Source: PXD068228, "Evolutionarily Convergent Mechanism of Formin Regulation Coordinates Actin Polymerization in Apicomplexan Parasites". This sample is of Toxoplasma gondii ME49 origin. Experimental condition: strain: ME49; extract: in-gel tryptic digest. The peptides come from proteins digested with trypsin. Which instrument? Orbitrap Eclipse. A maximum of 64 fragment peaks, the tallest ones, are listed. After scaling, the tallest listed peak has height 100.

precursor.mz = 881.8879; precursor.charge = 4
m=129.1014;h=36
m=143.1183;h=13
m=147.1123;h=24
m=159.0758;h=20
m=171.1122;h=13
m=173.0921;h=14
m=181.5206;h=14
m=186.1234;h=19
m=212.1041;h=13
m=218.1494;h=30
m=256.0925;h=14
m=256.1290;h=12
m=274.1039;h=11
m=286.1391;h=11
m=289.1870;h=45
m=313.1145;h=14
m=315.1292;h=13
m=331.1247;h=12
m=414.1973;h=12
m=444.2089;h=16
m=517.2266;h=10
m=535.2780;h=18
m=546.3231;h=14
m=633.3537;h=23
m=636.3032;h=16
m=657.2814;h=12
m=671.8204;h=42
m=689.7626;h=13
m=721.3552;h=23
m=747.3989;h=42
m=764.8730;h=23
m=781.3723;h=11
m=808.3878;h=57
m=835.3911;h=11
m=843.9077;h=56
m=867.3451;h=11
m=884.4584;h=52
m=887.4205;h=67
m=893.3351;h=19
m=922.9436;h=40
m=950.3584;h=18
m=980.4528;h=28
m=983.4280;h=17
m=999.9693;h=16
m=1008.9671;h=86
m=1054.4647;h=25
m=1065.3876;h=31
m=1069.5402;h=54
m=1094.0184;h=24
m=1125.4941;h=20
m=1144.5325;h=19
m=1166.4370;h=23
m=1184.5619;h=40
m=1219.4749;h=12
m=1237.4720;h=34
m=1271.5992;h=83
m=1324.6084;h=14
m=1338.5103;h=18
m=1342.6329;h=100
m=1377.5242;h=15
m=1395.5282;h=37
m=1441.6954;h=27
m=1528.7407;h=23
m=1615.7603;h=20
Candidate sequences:
1. GKEDSSC[Carbamidomethyl]EGDTATGLGDASASSVASDGQHNSSGIAAK	99%
Modified residues: carbamidomethylation on C7; Chemical formula: C137H222N44O63S; Matched intensity: 89%; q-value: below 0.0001; Taxon: Toxoplasma gondii; Neutral mass: 3523.522 Da
Annotation:
129.1014 → y1-H2O
143.1183 → int. GL-CO
147.1123 → y1
159.0758 → int. TG
171.1122 → int. GL
173.0921 → int. TA
186.1234 → b2
218.1494 → y2
256.0925 → int. GDT-H2O
274.1039 → int. GDT
286.1391 → int. LGD
289.1870 → y3
331.1247 → int. GDAS
517.2266 → b5
535.2780 → y11^2
546.3231 → y6
633.3537 → y7
636.3032 → y13^2
671.8204 → y14^2
689.7626 → b14-NH3^2
721.3552 → y15^2
747.3989 → y8
764.8730 → y16^2
808.3878 → y17^2
835.3911 → y18-NH3^2
843.9077 → y18^2
867.3451 → b18-H2O^2
884.4584 → y9
887.4205 → y19^2
893.3351 → b8
922.9436 → y20^2
950.3584 → b9
980.4528 → y21^2
999.9693 → y22-H2O^2
1008.9671 → y22^2
1065.3876 → b10
1069.5402 → y11
1094.0184 → y24^2
1144.5325 → y25^2
1166.4370 → b11
1184.5619 → y12
1237.4720 → b12
1271.5992 → y13
1324.6084 → y14-H2O
1338.5103 → b13
1342.6329 → y14
1377.5242 → b14-H2O
1395.5282 → b14
1441.6954 → y15
1528.7407 → y16
1615.7603 → y17